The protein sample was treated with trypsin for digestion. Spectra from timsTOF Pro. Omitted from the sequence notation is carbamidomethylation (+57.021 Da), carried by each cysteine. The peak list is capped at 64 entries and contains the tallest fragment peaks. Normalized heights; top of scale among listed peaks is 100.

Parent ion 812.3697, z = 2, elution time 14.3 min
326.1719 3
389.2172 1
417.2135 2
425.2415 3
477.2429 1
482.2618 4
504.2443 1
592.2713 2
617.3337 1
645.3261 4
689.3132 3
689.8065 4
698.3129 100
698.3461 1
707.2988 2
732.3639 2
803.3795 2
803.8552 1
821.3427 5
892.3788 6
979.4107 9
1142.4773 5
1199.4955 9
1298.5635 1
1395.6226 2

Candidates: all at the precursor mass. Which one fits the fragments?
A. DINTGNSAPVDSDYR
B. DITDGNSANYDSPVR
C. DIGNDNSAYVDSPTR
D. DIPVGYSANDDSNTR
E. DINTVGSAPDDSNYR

The answer is D. How many b and y ions does each candidate match? 2 for A, 2 for B, 2 for C, 16 for D and 2 for E.

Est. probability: 0.99
Peak labels:
698.3129,y13(2+)
979.4107,y9
1199.4955,y11
892.3788,y8
1142.4773,y10
821.3427,y7
482.2618,b5
645.3261,b6
689.8065,y13-NH3(2+)
689.3132,y13-H2O(2+)
326.1719,b3
425.2415,b4
592.2713,y5
1395.6226,y13
417.2135,internal PVGY
732.3639,b7
707.2988,y6
477.2429,y4
504.2443,internal PVGYS
803.8552,p-NH3(2+)
1298.5635,y12
617.3337,a6